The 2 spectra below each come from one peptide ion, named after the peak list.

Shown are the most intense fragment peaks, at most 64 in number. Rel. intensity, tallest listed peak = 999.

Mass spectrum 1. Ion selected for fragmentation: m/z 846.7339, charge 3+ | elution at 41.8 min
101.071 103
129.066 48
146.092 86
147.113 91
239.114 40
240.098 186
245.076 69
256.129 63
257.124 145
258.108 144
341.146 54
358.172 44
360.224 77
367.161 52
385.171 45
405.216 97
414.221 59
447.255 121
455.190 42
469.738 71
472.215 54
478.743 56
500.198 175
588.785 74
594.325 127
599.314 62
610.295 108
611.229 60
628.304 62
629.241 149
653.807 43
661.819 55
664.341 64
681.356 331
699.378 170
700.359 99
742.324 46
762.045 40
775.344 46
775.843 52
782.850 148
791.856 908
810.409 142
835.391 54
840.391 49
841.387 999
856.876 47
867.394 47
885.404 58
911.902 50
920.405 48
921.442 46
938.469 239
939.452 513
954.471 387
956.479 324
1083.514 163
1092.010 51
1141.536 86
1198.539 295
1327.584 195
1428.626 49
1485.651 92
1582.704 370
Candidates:
* DQ(deam)VKVKQEPGTEDEIC(cam)SFSGGVK, probability 85%
Chemical formula: C107H172N28O41S | Neutral mass: 2537.180 Da | Stretches of unproven order: D1-Q2, V3-K6, Q7-E8, G20-V22
Marked peaks: {"147.113": "y1", "360.224": "y4", "447.255": "y5", "594.325": "y6", "681.356": "y7", "841.387": "y8", "954.471": "y9", "1083.514": "y10", "1198.539": "y11", "1327.584": "y12", "1428.626": "y13", "1485.651": "y14", "1582.704": "y15", "791.856": "y15++", "920.405": "y17++", "245.076": "b2", "782.850": "y15-H2O++", "240.098": "int(QE-H2O)", "256.129": "int(PGT)", "258.108": "int(QE)", "385.171": "int(EPGT)", "500.198": "int(PGTED)", "629.241": "int(PGTEDE)", "101.071": "imm. Q"}

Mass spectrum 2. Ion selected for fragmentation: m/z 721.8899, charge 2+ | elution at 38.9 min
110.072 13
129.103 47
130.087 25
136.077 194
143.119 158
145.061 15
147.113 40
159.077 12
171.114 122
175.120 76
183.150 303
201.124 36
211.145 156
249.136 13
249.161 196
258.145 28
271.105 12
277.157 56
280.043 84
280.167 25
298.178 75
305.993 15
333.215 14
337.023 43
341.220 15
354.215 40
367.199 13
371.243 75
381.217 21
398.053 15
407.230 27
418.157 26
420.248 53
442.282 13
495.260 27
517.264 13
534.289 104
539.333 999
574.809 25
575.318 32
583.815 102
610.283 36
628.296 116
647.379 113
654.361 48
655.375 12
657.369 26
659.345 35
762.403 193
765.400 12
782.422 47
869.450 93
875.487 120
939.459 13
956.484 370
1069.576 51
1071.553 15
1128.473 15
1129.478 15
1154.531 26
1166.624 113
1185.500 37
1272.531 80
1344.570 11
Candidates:
* YLPLSSQDPAPVR, probability 99%
Chemical formula: C65H103N17O20 | Neutral mass: 1441.765 Da | Stretches of unproven order: Y1-L2, P11-V12
Marked peaks: {"175.120": "y1", "371.243": "y3", "442.282": "y4", "539.333": "y5", "654.361": "y6", "782.422": "y7", "869.450": "y8", "956.484": "y9", "1069.576": "y10", "1166.624": "y11", "583.815": "y11++", "277.157": "b2", "354.215": "y3-NH3", "765.400": "y7-NH3", "939.459": "y9-NH3", "574.809": "y11-H2O++", "249.161": "a2", "183.150": "int(LP-CO)", "201.124": "int(LS)", "211.145": "int(LP)", "280.167": "int(PLS-H2O)", "298.178": "int(PLS)", "418.157": "int(SSQD)", "628.296": "int(PLSSQD)", "136.077": "imm. Y"}

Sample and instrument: The sample derives from Homo sapiens. Spectra were acquired by HCD fragmentation.